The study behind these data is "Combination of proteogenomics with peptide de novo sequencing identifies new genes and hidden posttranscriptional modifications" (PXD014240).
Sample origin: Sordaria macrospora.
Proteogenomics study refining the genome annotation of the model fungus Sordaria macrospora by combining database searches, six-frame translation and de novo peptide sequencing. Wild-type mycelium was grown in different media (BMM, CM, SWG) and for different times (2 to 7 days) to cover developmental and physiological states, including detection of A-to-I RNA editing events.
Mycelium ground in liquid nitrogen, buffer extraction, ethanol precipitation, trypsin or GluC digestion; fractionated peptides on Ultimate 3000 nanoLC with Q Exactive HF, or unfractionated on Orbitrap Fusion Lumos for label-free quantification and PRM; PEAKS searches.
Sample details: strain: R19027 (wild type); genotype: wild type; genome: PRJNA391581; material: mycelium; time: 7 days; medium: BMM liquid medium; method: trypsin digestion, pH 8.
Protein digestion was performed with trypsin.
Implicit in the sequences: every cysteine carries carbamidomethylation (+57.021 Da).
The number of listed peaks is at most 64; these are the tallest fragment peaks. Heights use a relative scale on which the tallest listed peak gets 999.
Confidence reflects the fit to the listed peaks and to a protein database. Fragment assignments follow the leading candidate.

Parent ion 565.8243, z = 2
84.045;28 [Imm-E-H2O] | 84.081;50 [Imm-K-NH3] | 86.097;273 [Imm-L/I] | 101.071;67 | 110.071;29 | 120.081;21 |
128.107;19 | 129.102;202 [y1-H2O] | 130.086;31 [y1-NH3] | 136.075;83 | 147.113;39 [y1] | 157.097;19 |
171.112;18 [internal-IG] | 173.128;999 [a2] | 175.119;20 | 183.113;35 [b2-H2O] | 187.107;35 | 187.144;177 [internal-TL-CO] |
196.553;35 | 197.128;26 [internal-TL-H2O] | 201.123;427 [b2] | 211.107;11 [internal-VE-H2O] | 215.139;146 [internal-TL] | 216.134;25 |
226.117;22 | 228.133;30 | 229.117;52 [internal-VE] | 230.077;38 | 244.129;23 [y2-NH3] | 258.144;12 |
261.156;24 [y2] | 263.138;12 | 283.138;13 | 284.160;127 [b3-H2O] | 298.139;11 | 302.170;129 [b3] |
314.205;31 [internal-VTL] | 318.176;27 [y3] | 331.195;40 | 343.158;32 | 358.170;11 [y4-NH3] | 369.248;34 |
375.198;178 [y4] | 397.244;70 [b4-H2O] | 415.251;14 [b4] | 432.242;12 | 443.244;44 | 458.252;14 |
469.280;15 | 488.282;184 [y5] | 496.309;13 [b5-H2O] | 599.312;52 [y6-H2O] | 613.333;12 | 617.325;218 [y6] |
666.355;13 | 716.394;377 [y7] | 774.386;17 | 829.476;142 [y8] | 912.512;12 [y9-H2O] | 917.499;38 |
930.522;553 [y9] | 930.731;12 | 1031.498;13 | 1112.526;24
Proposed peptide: TVTLVEIGGNK (very strong, 99%)
Modifications: none
Molecular formula: C49H87N13O17
Error: -0.2 ppm
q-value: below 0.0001
Species: Sordaria macrospora
Order not fixed by the main ion series: T1-V2
Further peaks fit a co-eluting peptide: LNDIDVYVSKPADYPHTPSK, 4+, precursor 565.54. Ions: b2 228.133; y3 331.195; b3 343.158; y4 432.242; y6 666.355